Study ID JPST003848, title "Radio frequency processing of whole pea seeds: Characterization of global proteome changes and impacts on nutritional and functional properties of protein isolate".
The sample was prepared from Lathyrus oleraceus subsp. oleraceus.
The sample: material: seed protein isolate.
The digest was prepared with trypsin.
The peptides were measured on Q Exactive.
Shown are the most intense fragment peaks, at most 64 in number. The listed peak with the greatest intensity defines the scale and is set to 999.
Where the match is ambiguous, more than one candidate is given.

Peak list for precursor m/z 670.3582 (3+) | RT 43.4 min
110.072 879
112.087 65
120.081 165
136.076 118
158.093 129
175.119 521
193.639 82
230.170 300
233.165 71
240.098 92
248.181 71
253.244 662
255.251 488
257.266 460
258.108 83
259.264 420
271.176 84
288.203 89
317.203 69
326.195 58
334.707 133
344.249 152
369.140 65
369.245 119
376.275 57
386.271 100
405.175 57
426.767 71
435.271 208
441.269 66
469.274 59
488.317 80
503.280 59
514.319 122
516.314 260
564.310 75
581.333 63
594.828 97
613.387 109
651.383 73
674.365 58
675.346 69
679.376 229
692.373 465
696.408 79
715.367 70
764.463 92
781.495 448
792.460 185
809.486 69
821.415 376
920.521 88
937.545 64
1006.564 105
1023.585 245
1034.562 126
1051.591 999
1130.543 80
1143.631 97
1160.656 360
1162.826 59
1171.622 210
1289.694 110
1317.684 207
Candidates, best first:
- [+229.1629]-RFYLAGNHEQEFLR (confidence 0.99)
Formula: C89[13C]4H138N25[15N]O24; Intensity explained: 61%; Backbone bonds with an ion: 11 of 13; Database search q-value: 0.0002; Neutral mass: 2008.053 Da; Residues whose order the peaks leave open: F2-Y3, A5-G6
Fragment annotation: y1 = 175.119 | y2 = 288.203 | y3 = 435.271 | y4 = 564.310 | y5 = 692.373 | y6 = 821.415 | b1 = 386.271 | b1^2 = 193.639 | b3 = 696.408 | b4 = 809.486 | b6 = 937.545 | b6^2 = 469.274 | b7 = 1051.591 | b8^2 = 594.828 | b9 = 1317.684 | y1-NH3 = 158.093 | y2-NH3 = 271.176 | y5-H2O = 674.365 | y5-NH3 = 675.346 | b2-NH3 = 516.314 | b3-NH3 = 679.376 | b4-NH3 = 792.460 | b6-NH3 = 920.521 | b7-NH3 = 1034.562 | b8-NH3 = 1171.622 | a4 = 781.495 | a9 = 1289.694 | internal-EQ-H2O = 240.098 | internal-EQ = 258.108 | internal-QEF = 405.175 | H immonium = 110.072 | R-NH3 immonium = 112.087 | F immonium = 120.081 | Y immonium = 136.076 | cleaved tag = 230.170